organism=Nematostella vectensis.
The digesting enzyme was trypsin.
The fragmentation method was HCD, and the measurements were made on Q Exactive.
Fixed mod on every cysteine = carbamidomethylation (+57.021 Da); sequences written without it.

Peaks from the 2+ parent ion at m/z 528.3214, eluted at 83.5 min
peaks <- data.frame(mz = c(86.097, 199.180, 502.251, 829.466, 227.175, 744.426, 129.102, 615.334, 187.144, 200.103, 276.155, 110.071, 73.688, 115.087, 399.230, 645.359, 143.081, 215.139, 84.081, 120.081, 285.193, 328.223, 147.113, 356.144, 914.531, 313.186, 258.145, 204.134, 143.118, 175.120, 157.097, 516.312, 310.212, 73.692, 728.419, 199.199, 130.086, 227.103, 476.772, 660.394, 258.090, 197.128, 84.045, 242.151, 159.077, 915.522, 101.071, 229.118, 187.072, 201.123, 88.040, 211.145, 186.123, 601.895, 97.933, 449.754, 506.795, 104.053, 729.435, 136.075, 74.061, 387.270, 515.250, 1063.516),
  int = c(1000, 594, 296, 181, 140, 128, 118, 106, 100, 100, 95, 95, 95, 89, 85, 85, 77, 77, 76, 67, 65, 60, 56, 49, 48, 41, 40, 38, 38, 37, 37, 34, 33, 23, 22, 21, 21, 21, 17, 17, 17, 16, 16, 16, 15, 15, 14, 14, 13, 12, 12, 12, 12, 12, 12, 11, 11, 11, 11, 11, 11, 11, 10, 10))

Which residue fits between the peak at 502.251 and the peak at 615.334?
With a residue mass of 113.084, leucine or isoleucine (L/I) matches the gap of 113.083.

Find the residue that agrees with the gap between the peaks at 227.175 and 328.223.
The separation is 101.048, consistent with threonine (T) at residue mass 101.048.

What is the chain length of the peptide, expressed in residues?
Number of residues: 9.

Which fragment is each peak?
y1 +K = 147.113; y2 +E = 276.155; y4 +PE = 502.251; y5 +L = 615.334; y6 +L = 728.419; y7 +T = 829.466; b2 +LI = 227.175; b3 +T = 328.223; y1-H2O = 129.102; y1-NH3 = 130.086; y2-H2O = 258.145; b3-H2O = 310.212; a2 = 199.180; IT-CO internal = 187.144; IT-H2O internal = 197.128; LP internal = 211.145; IT internal = 215.139; PE internal = 227.103; PEE internal = 356.144; Imm-T = 74.061; Imm-E-H2O = 84.045; Imm-K-NH3 = 84.081; Imm-L/I = 86.097

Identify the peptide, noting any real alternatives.
LITLLPEEK (very high)

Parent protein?
Glutathione reductase (NEMVEDRAFT_v1g164144, A7RYC0), residues 400 to 408.

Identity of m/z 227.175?
m/z 227.175 = b2; the first 2 residues (LI), charge 1+.

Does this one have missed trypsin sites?
Zero.

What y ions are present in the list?
y1, y2, y4, y5, y6 and y7.